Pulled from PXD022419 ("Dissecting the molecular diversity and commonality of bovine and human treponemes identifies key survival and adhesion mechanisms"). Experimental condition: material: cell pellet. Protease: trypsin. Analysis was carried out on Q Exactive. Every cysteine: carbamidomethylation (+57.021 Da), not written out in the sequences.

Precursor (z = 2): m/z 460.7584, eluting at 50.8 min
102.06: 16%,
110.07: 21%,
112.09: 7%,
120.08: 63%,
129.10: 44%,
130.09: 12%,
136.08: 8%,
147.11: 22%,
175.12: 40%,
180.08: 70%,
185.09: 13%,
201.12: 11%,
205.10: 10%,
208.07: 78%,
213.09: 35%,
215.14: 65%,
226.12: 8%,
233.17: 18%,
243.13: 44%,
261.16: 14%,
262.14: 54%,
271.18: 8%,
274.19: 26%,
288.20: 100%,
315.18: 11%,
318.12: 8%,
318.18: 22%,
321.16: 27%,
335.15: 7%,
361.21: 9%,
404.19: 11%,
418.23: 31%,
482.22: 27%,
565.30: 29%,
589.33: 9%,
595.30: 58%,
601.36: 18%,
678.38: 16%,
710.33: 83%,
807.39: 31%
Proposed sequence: IELFGVDK (firm, 99%)
Modifications: none
Calculated monoisotopic mass: 919.5015 Da
Precursor error: +0.8 ppm
Share of listed intensity explained: 36%
Backbone bonds with an ion: 6 of 7
Observed mass: 919.502 Da
Assigned peaks: 102.06: imm E | 120.08: imm F | 129.10: y1-18 | 130.09: y1-17 | 147.11: y1 | 215.14: a2 | 243.13: b2 | 262.14: y2 | 318.18: internal-LFG | 361.21: y3 | 418.23: y4 | 565.30: y5 | 678.38: y6